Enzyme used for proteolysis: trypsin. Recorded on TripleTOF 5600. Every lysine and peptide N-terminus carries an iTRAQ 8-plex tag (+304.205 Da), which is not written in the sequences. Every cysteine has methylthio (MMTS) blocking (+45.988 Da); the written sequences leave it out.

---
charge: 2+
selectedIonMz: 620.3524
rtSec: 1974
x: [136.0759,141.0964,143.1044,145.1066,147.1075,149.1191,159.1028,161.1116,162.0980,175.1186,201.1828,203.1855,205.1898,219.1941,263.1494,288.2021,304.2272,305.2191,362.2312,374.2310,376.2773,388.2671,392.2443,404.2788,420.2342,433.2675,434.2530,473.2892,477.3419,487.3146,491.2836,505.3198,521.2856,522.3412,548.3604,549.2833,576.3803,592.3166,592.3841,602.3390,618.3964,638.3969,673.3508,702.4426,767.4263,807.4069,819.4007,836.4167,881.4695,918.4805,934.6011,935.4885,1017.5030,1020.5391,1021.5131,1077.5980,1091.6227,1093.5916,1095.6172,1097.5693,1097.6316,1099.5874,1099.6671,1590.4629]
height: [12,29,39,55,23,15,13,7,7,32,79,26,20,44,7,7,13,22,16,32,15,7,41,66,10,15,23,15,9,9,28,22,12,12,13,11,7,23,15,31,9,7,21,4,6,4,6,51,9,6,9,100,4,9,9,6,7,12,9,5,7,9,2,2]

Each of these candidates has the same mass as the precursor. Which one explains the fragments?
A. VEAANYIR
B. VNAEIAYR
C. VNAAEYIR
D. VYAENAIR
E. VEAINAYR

D, which is VYAENAIR. Compare the matched b and y ions: 4 for A, 3 for B, 4 for C, 8 for D and 3 for E.

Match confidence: 98%
Peak labels: b6-NH3 935.4885, b1 404.2788, y7 836.4167, y1 175.1186, y6 673.3508, y4 473.2892, imm(Y) 136.0759, b5 881.4695, y2 288.2021, b4 767.4263, y7-NH3 819.4007